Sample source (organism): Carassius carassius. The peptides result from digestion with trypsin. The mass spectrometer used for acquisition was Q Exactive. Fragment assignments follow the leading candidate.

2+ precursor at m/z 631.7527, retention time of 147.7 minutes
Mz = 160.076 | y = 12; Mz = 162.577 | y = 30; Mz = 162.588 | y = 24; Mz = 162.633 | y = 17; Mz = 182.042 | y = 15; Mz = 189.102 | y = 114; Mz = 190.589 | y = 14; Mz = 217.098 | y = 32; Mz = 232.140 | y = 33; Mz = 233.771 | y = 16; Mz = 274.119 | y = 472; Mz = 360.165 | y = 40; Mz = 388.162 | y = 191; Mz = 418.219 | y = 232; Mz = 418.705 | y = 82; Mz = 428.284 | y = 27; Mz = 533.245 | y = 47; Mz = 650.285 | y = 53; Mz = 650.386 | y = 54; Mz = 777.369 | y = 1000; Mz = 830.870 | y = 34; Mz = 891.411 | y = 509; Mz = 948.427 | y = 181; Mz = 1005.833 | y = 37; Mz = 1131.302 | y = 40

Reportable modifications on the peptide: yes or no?
Yes. Mods: phosphorylation on S1.

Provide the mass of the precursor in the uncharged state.
1261.491 Da, calculated as (m/z − 1.00728) × 2.

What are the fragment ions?
y_2 (232.140); y_3 (418.219); y_4 (533.245); y_6 (777.369); y_7 (891.411); y_8 (948.427); b_2-H3PO4 (217.098); b_3-H3PO4 (274.119); b_4-H3PO4 (388.162)

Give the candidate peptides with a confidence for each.
S(ph)FGNPFDWGR
Confidence: very high

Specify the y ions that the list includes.
y2, y3, y4, y6, y7 and y8.

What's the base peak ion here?
It is y_6 at m/z 777.369: the last 6 residues (PFDWGR), charge 1+.